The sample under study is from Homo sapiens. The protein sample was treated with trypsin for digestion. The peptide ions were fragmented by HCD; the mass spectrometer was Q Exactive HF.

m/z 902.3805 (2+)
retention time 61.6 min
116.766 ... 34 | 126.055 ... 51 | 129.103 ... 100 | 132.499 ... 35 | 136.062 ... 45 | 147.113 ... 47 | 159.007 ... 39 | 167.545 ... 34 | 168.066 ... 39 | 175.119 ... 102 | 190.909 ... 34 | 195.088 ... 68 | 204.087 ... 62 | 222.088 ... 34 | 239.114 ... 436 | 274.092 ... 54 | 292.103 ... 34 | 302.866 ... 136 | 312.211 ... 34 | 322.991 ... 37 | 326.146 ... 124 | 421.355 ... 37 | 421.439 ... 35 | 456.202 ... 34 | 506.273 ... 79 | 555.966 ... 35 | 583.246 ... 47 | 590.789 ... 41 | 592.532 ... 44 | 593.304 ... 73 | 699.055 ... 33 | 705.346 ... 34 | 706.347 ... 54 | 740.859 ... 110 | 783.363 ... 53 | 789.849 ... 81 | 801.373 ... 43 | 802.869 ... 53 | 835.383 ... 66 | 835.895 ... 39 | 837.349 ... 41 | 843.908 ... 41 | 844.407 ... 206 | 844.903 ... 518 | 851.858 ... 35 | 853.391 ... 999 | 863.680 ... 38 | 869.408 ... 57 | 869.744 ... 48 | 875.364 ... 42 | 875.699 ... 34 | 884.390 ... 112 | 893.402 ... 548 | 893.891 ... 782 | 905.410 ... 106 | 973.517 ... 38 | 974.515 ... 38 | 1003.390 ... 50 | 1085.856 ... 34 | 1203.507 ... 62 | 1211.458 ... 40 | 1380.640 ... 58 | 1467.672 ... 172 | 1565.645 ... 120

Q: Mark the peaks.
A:
mz,ion
853.391,prec-98^2
239.114,b2
1467.672,y15-98
326.146,b3
1565.645,y15
905.410,y9-98
175.119,y1
506.273,y4
593.304,y5
1203.507,y11
1380.640,y14-98
783.363,b8-18
802.869,y16-98^2
1003.390,y9
583.246,b6-18
801.373,b8
1211.458,b12
851.858,y16^2

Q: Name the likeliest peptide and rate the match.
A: THSTSSSLGS[Phospho]GESPFSR, 98%

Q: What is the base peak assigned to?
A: You are looking at prec-98^2 at m/z 853.391, which corresponds to the whole peptide after loss of phosphoric acid.

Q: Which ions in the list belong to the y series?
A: y1, y4, y5, y9, y11, y15 and y16.

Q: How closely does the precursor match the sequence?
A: Expected m/z 902.3809; deviation -0.4 ppm.